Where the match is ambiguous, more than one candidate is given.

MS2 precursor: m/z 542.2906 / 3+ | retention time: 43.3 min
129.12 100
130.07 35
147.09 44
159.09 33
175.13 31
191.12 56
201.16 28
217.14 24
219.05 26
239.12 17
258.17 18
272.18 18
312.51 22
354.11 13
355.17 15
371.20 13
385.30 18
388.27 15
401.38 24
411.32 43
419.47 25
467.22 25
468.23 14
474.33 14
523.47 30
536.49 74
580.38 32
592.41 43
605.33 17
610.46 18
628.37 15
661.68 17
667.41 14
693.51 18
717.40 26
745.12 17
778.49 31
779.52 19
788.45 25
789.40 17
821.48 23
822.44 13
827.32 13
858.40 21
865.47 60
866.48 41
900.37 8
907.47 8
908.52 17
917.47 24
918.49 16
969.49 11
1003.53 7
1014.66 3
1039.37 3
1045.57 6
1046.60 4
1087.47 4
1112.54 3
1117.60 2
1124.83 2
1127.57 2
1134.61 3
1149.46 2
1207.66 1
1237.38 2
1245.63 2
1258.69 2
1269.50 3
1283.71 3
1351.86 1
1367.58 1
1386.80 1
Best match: HTDILKEAEAELQK (firm, 99%)
Mods: none
Backbone bonds with an ion: 9 of 13
Species: Mus musculus
Precursor neutral mass: 1623.850 Da
What each peak is:
y1-H2O	129.12
y1	147.09
b2	239.12
y2-NH3	258.17
b3	354.11
y3-NH3	371.20
y3	388.27
b7(2+)	419.47
b4	467.22
y9(2+)	523.47
precursor-H2O(3+)	536.49
b11-H2O(2+)	610.46
y6	717.40
y7	788.45
b8	908.52
y8	917.47
y8 M+1	918.49
y9	1045.57
y9 M+1	1046.60
y12	1386.80

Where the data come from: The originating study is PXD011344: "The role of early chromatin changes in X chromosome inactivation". Organism of origin: Mus musculus. Sample conditions: strain: TX1072 female embryonic stem cell line or derived clone; material: embryonic stem cell nuclear extract; extract: anti-FLAG immunoprecipitation, on-bead digest. The protein sample was treated with trypsin for digestion. The fragmentation method was HCD, and the measurements were made on Orbitrap Fusion. Fragment tolerance: 0.5 m/z.